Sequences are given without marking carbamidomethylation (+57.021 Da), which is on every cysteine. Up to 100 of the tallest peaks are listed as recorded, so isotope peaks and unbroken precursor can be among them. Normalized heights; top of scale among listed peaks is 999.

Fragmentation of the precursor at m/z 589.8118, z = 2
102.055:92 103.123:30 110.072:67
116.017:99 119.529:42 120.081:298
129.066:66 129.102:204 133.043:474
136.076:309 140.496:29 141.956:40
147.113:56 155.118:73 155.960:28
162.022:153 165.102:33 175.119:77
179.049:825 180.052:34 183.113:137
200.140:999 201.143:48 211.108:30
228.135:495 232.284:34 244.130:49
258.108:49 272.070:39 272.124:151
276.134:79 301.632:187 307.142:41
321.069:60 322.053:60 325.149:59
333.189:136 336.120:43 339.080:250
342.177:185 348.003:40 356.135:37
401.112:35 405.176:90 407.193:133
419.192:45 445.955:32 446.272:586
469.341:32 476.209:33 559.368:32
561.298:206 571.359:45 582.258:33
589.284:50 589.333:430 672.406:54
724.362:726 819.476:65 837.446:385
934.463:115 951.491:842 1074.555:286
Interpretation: NLNIYDIGTR
Match probability: 0.99
PTMs: none | Chemical formula: C51H83N15O17 | Theoretical neutral mass: 1177.6091 Da | Precursor error: -0.1 ppm | Cleavages seen: 7 of 9 | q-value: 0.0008
Ions assigned: imm. Y (136.076), y1 (175.119), a2 (200.140), a2 isotope (201.143), b2-NH3 (211.108), b2 (228.135), b3-NH3 (325.149), y3 (333.189), b3 (342.177), y4 (446.272), y5 (561.298), y6 (724.362), y7 (837.446), y8-NH3 (934.463), y8 (951.491)

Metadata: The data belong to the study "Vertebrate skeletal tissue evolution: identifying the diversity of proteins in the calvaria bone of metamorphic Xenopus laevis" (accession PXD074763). Taxonomy: Xenopus laevis. The proteins had been digested by trypsin. Data acquired on Q Exactive HF-X. Where isotope peaks gave a fragment's charge, it was converted to its singly charged m/z.